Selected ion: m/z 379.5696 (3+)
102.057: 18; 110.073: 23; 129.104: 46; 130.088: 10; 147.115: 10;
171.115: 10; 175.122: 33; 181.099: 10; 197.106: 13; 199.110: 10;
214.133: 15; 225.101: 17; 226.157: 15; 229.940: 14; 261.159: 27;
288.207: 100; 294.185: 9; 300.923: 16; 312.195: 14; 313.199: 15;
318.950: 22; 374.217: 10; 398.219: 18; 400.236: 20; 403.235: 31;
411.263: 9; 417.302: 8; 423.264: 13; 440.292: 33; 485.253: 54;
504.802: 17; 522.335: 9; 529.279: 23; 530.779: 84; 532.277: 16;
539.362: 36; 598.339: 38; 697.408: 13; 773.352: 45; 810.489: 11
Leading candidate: KPTLVLSHNK 99%
Modified residues: none
Elemental formula: C51H89N15O14
Calculated monoisotopic mass: 1135.6713 Da
Cleavages seen: 9 of 9
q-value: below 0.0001
Precursor neutral mass: 1135.687 Da
Fragment annotation: H immonium = 110.07, y1-H2O = 129.10, y1-NH3 = 130.09, y1 = 147.12, b2 = 226.16, y2 = 261.16, int PTL-H2O = 294.19, int PTL = 312.20, y3 = 398.22, int PTLV = 411.26, b4-NH3 = 423.26, b4 = 440.29, y4 = 485.25, y9^2 = 504.80, b5-NH3 = 522.34, b5 = 539.36, y5 = 598.34, y6 = 697.41, y7 = 810.49

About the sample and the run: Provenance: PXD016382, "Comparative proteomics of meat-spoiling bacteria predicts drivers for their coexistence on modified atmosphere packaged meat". The sample: material: bacterial cells; medium: meat simulation medium; time: exponential growth phase. Enzyme used for proteolysis: trypsin. Note that the data were acquired on Q Exactive HF-X with HCD fragmentation.